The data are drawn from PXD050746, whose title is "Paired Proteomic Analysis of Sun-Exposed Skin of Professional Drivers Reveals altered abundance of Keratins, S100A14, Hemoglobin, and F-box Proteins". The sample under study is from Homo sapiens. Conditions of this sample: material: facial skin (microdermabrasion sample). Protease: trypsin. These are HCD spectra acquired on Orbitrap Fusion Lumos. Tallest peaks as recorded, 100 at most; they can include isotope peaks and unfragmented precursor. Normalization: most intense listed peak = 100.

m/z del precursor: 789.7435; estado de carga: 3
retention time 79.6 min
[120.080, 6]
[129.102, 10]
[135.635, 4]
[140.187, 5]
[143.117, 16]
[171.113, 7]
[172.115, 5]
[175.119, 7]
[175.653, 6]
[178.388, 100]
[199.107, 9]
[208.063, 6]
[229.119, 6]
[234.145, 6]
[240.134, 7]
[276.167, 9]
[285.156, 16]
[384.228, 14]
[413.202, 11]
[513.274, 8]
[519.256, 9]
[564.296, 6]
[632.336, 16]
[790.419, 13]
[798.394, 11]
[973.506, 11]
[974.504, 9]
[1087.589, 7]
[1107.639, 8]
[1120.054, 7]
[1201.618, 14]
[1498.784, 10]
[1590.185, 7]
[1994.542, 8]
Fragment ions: 175.119 [y1 +R], 276.167 [y2 +T], 519.256 [y4 +NE], 632.336 [y5 +L], 973.506 [y8 +NQV], 1201.618 [y10 +DL], 1498.784 [y13 +PTV], 171.113 [b1 +[+57.0215]-L], 285.156 [b2 +N], 384.228 [b3 +V], 798.394 [b7], 143.117 [a1], 199.107 [int(PT)], 229.119 [int(VE)], 240.134 [int(AAP)], 413.202 [int(PTVD)], 974.504 [y8 iso1]
Assignment: [+57.0215]-LNVEVDAAPTVDLNQVLNETR
Probability correct: 0.90
Competing matches: n/a
Modified residues: carbamidomethylation on the N-terminus
Calculated monoisotopic mass: 2366.2078 Da
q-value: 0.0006
Source protein: Keratin, type I cuticular Ha3-I (KRT33A, O76009)